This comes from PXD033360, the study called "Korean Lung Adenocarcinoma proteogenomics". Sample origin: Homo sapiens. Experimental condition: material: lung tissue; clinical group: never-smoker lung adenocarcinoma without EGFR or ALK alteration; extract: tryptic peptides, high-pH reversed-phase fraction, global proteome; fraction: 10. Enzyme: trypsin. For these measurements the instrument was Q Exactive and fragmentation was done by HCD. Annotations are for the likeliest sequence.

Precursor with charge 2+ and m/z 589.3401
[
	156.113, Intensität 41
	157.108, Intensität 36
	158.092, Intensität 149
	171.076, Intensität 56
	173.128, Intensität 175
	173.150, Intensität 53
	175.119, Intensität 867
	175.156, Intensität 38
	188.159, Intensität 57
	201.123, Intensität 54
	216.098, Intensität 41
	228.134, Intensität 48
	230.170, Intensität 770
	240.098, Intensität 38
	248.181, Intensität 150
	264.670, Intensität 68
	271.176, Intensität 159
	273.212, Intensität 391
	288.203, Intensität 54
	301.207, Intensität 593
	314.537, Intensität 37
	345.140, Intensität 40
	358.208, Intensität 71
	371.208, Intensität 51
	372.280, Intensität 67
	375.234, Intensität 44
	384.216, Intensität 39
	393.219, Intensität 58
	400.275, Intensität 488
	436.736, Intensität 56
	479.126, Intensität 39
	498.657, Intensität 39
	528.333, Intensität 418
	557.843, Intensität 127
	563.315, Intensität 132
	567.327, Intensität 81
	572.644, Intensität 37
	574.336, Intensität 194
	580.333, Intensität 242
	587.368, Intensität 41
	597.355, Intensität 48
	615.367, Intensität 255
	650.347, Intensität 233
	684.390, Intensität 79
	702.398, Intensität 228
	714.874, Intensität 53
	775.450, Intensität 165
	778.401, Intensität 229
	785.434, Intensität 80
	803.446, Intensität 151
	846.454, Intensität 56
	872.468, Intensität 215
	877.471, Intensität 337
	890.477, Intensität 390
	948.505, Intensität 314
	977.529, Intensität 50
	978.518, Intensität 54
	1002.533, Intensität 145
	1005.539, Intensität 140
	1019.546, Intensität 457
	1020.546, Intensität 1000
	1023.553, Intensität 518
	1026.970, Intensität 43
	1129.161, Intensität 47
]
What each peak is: y1 +R (175.119); y2 +I (288.203); y3 +S (375.234); y5 +ST (563.315); y6 +S (650.347); y7 +Q (778.401); y8 +V (877.471); b1 +(tmt)-A (301.207); b2 +V (400.275); b3 +Q (528.333); b4 +S (615.367); b5 +S (702.398); b6 +T (803.446); b7 +S (890.477); y1-H2O (157.108); y1-NH3 (158.092); y2-NH3 (271.176); y3-NH3 (358.208); b4-H2O (597.355); b5-H2O (684.390); b6-H2O (785.434); b7-H2O (872.468); a1 (273.212); a2 (372.280); a4 (587.368); a6 (775.450); precursor-H2O++ (580.333); internal SI-CO (173.128); internal SI (201.123); internal QS (216.098); internal VQ (228.134); cleaved tag (230.170)
Plausible peptides: {"(tmt)-AVQSSTSIR": "99%"}
Error: -0.8 ppm; Cleavages seen: 8 of 8